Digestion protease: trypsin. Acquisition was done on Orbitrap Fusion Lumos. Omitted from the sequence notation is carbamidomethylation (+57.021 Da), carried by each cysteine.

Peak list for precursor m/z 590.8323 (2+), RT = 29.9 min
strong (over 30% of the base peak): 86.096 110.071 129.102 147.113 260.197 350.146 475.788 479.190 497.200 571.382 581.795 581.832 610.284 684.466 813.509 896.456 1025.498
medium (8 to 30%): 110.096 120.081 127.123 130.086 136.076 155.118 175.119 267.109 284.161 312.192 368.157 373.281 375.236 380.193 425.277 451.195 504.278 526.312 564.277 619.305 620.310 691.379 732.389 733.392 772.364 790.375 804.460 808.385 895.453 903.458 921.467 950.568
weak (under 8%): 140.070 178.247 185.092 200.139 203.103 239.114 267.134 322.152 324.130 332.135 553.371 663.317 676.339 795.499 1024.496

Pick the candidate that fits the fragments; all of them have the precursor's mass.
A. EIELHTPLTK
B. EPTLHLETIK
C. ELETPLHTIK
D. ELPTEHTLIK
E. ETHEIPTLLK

E
b and y ion matches: 2 for A, 5 for B, 4 for C, 6 for D and 14 for E.

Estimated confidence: near certain
Assignments: y1 (147.113) | y2 (260.197) | y3 (373.281) | y5 (571.382) | y6 (684.466) | y7 (813.509) | y8 (950.568) | y8^2+ (475.788) | y9^2+ (526.312) | b3 (368.157) | b4 (497.200) | b5 (610.284) | b7 (808.385) | b8 (921.467) | y1-18 (129.102) | y1-17 (130.086) | y5-18 (553.371) | y7-18 (795.499) | b3-18 (350.146) | b4-18 (479.190) | b7-18 (790.375) | b8-18 (903.458) | a2 (203.103) | prec-18^2+ (581.832) | TH internal (239.114) | HE internal (267.109) | IPT internal (312.192) | HEI internal (380.193) | IPTL internal (425.277) | immonium L/I (86.096) | immonium H (110.071)